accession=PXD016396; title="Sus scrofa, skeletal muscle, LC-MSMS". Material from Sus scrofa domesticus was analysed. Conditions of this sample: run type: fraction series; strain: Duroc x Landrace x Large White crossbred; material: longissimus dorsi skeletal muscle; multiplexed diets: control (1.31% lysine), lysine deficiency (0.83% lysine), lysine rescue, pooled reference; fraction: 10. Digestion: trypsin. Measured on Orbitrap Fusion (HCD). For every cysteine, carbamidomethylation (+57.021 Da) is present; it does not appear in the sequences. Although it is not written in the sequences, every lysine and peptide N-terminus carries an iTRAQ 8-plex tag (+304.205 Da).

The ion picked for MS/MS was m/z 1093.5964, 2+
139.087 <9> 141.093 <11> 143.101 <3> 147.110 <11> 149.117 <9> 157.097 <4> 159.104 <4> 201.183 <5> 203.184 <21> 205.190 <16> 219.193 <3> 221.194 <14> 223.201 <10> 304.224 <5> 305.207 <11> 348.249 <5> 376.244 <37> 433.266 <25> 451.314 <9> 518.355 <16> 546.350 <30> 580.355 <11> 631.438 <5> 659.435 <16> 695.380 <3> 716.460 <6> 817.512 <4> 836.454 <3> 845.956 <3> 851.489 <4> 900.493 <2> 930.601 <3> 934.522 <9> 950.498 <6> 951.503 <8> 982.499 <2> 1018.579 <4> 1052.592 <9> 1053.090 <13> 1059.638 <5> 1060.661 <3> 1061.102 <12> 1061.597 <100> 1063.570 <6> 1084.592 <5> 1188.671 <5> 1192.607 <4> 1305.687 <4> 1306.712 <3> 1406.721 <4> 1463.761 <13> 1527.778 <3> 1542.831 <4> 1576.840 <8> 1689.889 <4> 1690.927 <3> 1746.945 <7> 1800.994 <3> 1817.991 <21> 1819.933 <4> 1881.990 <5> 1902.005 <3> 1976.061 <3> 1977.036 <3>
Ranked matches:
* AGLLGTLEEM[Oxidation]RDEK - 99%
Formula: C79[13C]14H160N24[15N]2O31S | Calculated mass: 2185.1874 Da | Mass error: -4.2 ppm | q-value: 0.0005 | Observed mass: 2185.178 Da | Order not shown by the fragments: none
Interpreted peaks: parent-CH4SO^2 = 1061.60, b1 = 376.24, b3 = 546.35, b2 = 433.27, b4 = 659.44, a3 = 518.36, y10-CH4SO = 1463.76, y2 = 580.36, y5-CH4SO = 934.52, y1 = 451.31, y11-CH4SO = 1576.84, y13-CH4SO = 1746.95, b5 = 716.46, parent-H2O^2 = 1084.59, b8 = 1059.64, a4 = 631.44, b9 = 1188.67, a1 = 348.25, b6 = 817.51, y7-CH4SO = 1192.61, y4 = 851.49, b12-CH4SO = 1542.83, y8-CH4SO = 1305.69, y3 = 695.38, y10 = 1527.78, b7 = 930.60